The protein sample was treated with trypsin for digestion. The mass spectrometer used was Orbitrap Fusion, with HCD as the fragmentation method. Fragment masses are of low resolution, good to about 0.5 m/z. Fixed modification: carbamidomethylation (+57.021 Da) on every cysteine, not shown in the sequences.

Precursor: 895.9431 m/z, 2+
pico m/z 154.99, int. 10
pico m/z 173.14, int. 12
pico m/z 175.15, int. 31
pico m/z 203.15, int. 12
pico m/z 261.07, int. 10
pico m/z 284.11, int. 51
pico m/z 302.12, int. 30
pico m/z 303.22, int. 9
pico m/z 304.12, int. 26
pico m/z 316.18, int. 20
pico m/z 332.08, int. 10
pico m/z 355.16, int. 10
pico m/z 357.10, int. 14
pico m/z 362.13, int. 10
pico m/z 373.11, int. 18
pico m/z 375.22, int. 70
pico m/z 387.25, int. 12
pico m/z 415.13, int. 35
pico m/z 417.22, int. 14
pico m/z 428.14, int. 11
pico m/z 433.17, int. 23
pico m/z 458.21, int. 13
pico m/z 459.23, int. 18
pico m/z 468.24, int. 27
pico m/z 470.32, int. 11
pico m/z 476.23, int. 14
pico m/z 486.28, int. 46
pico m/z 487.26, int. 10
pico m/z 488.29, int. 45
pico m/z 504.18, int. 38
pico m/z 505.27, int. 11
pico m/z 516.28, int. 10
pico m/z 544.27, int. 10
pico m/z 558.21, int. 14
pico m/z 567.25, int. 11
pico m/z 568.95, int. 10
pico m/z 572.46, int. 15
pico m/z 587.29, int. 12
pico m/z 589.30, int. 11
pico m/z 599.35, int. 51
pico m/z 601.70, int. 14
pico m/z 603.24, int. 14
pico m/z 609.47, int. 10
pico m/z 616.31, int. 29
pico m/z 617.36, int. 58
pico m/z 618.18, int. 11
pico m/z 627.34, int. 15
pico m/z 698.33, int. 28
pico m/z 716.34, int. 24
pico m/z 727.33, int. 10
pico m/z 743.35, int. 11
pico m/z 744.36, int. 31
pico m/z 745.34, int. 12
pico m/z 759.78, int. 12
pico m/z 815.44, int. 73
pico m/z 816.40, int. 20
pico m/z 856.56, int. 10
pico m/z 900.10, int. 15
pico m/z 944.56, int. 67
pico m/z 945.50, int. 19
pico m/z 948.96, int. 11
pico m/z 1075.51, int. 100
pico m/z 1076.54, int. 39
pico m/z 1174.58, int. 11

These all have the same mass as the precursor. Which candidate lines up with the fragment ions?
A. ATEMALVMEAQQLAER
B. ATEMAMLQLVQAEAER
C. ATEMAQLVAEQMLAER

Best fit: A

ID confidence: 0.99
Annotated peaks: 154.99 [b(2)-H2O], 173.14 [b(2)], 175.15 [y(1)], 284.11 [b(3)-H2O], 302.12 [b(3)], 304.12 [y(2)], 375.22 [y(3)], 415.13 [b(4)-H2O], 433.17 [b(4)], 476.23 [a(5)], 486.28 [b(5)-H2O], 487.26 [b(5)-H2O isotope], 488.29 [y(4)], 504.18 [b(5)], 505.27 [b(5) isotope], 589.30 [a(6)], 599.35 [b(6)-H2O or y(5)-NH3], 616.31 [y(5)], 617.36 [b(6)], 618.18 [b(6) isotope], 698.33 [b(7)-H2O], 716.34 [b(7)], 727.33 [y(6)-NH3], 744.36 [y(6)], 745.34 [y(6) isotope], 815.44 [y(7)], 816.40 [y(7) isotope], 944.56 [y(8)], 945.50 [y(8) isotope], 1075.51 [y(9)], 1076.54 [y(9) isotope], 1174.58 [y(10)]